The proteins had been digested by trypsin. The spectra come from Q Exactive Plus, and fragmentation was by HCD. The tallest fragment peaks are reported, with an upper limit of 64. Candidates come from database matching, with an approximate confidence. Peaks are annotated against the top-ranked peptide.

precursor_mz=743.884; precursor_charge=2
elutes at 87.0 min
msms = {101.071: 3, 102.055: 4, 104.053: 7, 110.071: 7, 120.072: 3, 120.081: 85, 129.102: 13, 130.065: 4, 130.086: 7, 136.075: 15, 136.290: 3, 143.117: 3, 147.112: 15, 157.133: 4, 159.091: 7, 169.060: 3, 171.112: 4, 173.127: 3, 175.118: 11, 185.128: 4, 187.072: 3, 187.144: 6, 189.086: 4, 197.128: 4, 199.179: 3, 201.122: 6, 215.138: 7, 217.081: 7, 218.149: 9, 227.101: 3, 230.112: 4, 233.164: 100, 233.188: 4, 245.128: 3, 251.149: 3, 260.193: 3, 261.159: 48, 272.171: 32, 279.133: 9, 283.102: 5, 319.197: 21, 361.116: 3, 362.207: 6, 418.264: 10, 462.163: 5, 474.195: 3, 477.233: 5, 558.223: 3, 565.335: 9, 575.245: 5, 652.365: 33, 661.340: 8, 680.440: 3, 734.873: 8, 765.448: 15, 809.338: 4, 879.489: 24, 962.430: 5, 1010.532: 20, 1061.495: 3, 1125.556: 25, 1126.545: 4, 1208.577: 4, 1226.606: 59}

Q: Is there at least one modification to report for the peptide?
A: Negative.

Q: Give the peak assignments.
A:
a2 233.164
Imm-F 120.081
y11 1226.606
b2 261.159
y6 652.365
y10 1125.556
y8 879.489
y3 319.197
y9 1010.532
y1 147.112
y7 765.448
y1-H2O 129.102
y4 418.264
y2 218.149
y5 565.335
p-H2O++ 734.873
y12-H2O++ 661.340
Imm-M 104.053
y1-NH3 130.086
TD internal 217.081
LT internal 215.138
y2-NH3 201.122
LT-CO internal 187.144
b3 362.207
TDMN internal 462.163
b4 477.233
TD-CO internal 189.086
LT-H2O internal 197.128
DMN internal 361.116

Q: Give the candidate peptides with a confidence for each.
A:
- FLTDMNISFVTAK (0.99)